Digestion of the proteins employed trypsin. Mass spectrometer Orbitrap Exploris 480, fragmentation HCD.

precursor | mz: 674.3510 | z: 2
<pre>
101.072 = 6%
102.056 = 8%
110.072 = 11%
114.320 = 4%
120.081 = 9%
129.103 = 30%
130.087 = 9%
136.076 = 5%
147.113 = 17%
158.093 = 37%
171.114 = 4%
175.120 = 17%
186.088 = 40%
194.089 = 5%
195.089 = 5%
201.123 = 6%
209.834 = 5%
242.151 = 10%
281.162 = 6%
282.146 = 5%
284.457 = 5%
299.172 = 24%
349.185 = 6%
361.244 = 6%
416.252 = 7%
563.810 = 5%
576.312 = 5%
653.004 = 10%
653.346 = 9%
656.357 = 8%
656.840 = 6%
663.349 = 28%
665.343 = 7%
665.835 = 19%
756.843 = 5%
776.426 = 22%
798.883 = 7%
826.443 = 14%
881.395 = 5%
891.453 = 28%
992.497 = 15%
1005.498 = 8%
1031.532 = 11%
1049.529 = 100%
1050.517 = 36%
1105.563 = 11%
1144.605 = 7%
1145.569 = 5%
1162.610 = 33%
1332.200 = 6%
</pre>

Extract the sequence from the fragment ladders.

Neutral precursor mass: 1346.687 Da, from m/z 674.3510 at charge 2+.

y series, read from the C-terminus, starting from water plus a proton (19.018):
y1 175.120: +156.102 = R
y3 349.185: +174.065 = a gap consistent with A + C, or S + S
y5 576.312: +227.127 = a gap consistent with A + R, or L/I + N, or Q + V
y6 663.349: +87.037 = S
y7 776.426: +113.077 = L/I
y8 891.453: +115.027 = D
y9 992.497: +101.044 = T
y10 1049.529: +57.032 = G
y11 1162.610: +113.081 = L/I
Mass difference, last y ion to MH+: 185.08 = a gap consistent with A + N, or G + Q

From a start of one proton (1.007), the b ions read from the N-terminal end:
b2 186.088: +185.081 = a gap consistent with A + N, or G + Q
b3 299.172: +113.084 = L/I

That gives <185.081>LGTDLS<227.127><174.065>R; these steps do not settle the rest. Mass does not tell L from I, so L stands for either.

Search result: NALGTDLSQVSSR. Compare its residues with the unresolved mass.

185.081 = NA (calculated 185.080)
227.127 = QV (calculated 227.127)
174.065 = SS (calculated 174.064)
Peptide mass: 1346.679 Da (calculated).

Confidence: 99%
Ions assigned:
immonium Q	101.072
a2	158.093
LG internal	171.114
y1	175.120
b2	186.088
LS internal	201.123
ALG internal	242.151
b3-H2O	281.162
b3-NH3	282.146
b3	299.172
y3	349.185
y5	576.312
y6	663.349
p-H2O++	665.343
p-NH3++	665.835
y7	776.426
y8	891.453
y9	992.497
y10	1049.529
y11-H2O	1144.605
y11-NH3	1145.569
y11	1162.610